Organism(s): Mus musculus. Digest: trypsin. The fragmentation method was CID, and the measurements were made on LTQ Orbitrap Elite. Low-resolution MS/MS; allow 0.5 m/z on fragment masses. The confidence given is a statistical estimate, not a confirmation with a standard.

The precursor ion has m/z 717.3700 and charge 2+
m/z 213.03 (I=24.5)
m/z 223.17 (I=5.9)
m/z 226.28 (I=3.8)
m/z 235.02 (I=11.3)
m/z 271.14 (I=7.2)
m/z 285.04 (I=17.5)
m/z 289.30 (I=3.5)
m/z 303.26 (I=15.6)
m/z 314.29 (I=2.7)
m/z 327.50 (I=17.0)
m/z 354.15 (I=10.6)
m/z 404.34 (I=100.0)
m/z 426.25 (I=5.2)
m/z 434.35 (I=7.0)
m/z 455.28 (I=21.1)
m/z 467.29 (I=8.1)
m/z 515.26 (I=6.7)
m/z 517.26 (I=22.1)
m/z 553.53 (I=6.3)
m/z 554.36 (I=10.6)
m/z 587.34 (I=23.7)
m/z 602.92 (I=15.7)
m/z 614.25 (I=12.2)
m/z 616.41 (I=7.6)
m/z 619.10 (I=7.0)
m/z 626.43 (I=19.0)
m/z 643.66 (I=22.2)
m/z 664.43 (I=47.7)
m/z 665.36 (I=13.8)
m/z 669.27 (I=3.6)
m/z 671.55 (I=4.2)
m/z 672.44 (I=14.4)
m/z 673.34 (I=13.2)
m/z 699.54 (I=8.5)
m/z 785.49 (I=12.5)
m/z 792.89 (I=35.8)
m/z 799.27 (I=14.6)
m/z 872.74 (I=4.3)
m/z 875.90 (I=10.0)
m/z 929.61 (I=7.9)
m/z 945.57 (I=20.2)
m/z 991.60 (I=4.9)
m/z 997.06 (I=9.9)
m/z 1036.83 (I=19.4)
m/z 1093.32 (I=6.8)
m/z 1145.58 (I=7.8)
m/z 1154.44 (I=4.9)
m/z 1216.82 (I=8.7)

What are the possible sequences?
{"VLEGNEQFIDAAK": "99%"}

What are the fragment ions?
289.30: y3, 404.34: y4, 517.26: y5, 664.43: y6, 792.89: y7, 213.03: b2, 1145.58: b10, 1216.82: b11, 271.14: y3-H2O, 314.29: a3, 665.36: y6 iso1

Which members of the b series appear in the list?
b2, b10 and b11.

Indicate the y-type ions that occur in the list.
y3, y4, y5, y6 and y7.

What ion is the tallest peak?
What appears at m/z 404.34 is y4, namely the last 4 residues (DAAK), charge 1+.